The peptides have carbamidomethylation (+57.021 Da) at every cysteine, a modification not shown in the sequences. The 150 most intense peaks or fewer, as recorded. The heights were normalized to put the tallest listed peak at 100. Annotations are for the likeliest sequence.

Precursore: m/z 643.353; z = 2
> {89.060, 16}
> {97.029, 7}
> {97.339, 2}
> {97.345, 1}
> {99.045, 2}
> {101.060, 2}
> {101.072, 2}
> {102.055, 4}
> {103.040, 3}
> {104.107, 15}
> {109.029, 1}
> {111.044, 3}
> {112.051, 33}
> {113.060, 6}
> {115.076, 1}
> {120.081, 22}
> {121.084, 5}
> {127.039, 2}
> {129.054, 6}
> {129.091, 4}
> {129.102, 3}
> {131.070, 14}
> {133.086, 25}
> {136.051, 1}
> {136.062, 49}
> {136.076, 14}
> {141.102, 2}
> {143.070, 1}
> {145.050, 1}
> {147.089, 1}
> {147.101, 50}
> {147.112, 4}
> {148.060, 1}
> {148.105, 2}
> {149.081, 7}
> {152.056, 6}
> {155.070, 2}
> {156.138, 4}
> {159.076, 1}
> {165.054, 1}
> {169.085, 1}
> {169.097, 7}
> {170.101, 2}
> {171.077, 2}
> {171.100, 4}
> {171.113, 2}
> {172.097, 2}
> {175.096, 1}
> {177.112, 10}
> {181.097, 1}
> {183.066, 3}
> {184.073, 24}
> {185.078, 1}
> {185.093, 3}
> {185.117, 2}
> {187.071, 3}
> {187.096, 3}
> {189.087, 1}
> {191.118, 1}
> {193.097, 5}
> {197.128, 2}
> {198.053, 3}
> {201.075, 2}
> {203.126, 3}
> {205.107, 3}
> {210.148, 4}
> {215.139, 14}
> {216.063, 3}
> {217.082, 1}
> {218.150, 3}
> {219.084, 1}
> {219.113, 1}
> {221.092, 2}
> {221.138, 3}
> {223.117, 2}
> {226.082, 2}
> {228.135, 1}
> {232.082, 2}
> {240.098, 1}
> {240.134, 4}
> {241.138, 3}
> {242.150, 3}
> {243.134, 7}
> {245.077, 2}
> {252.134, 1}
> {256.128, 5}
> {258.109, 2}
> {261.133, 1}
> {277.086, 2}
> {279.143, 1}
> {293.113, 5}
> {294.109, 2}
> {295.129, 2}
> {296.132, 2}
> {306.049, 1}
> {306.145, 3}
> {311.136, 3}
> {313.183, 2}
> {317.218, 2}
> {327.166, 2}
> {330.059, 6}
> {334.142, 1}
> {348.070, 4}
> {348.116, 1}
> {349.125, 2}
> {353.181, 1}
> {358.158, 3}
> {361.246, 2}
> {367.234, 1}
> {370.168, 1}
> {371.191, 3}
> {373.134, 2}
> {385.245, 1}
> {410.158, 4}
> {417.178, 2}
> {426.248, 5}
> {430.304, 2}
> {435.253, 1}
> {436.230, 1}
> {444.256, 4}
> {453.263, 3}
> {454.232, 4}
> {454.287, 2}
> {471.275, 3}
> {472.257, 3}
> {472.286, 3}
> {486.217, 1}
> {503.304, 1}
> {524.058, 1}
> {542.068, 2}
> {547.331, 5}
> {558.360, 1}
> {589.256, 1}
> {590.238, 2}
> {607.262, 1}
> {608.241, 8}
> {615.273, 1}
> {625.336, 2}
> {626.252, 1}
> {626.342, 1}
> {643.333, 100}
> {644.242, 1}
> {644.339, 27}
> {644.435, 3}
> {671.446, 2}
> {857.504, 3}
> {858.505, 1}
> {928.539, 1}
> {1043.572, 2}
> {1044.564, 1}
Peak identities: 101.072 = imm(Q); 102.055 = imm(E); 129.102 = y1-H2O; 147.112 = y1; 215.139 = a2; 218.150 = y2; 243.134 = b2; 317.218 = y3; 358.158 = b3; 430.304 = y4; 486.217 = b5; 558.360 = y5; 671.446 = y6; 857.504 = y8; 858.505 = y8 isotope; 928.539 = y9; 1043.572 = y10
Peptide call: LEDAGEIQLVAK
Estimated confidence: 90%
Mods: none
Formula: C56H96N14O20
Calculated monoisotopic mass: 1284.6925 Da
Intensity explained: 7%
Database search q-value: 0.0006
Measured neutral mass: 1284.691 Da
Order not shown by the fragments: L1-E2

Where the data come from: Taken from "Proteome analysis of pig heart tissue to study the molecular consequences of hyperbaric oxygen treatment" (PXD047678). The sample was taken from Sus scrofa domesticus. Heart tissue minced, Triton X-100 extraction into pellet (myofilaments) and supernatant, SDS solubilisation, FASP digestion, C18/SCX stage-tip fractionation; nanoLC-MS/MS on Q Exactive, C18 column, data-dependent acquisition, positive mode. Experimental condition: material: heart tissue (left ventricle); treatment: control (normobaric ventilation); extract: Triton X-100 soluble supernatant. Digested with trypsin. Instrument: Q Exactive; fragmentation: HCD.